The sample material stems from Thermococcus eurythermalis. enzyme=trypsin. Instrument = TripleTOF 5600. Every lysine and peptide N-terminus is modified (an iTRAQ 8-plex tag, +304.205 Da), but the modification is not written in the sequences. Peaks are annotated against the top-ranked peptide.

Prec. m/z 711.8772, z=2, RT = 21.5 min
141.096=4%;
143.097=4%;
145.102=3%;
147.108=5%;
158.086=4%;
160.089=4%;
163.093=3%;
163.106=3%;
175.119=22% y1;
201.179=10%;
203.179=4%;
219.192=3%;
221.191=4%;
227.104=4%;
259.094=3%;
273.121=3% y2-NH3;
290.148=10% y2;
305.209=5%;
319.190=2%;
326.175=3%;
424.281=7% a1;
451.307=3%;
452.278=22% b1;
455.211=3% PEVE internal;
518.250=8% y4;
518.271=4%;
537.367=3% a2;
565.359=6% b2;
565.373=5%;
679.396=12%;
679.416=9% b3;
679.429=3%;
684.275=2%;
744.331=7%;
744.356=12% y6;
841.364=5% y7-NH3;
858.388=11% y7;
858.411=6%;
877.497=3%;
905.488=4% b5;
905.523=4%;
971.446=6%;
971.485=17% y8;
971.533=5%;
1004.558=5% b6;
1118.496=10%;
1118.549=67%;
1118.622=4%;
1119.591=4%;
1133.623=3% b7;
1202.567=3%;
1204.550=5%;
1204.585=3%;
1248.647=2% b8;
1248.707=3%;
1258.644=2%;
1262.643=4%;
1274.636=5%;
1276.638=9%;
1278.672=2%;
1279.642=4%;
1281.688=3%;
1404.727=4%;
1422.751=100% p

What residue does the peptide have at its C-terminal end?
Arginine (R)

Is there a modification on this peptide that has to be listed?
Nope.

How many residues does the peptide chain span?
9 amino acid residues.

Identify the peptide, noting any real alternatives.
FINPEVEDR - 0.99

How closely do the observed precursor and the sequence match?
From the calculated m/z, 711.8802, an error of -4.1 ppm follows.

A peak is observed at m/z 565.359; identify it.
At m/z 565.359: b2, corresponding to the first 2 residues (FI), charge 1+.